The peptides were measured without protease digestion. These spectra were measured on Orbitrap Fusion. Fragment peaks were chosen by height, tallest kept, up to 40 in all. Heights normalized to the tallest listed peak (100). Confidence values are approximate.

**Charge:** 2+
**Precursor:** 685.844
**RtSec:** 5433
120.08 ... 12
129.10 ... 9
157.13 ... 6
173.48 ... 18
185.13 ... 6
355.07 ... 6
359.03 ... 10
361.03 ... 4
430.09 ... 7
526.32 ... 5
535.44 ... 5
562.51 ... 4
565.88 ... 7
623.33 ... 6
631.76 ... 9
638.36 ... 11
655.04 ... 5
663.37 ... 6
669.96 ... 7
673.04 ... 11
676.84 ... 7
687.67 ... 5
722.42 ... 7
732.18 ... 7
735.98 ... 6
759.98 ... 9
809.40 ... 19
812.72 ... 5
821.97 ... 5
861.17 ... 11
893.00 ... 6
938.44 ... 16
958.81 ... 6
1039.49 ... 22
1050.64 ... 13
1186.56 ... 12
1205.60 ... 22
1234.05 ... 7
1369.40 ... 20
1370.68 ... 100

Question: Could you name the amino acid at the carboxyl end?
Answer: F, phenylalanine.

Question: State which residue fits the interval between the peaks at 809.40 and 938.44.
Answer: The gap amounts to 129.04; the matching residue is glutamate (E) at residue mass 129.04.

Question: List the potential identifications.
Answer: ALFTEGEGMLRF 0.99

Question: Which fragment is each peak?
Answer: [(623.33, "y5"), (809.40, "y7"), (938.44, "y8"), (1039.49, "y9"), (1186.56, "y10"), (185.13, "b2"), (1205.60, "b11"), (157.13, "a2"), (676.84, "p-H2O 2+"), (1370.68, "p"), (120.08, "Imm-F")]

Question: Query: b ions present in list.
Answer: b2 and b11.

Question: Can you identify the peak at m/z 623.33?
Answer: For m/z 623.33, the assignment is y5: the last 5 residues (GMLRF), charge 1+.

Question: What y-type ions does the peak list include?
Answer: y5, y7, y8, y9 and y10.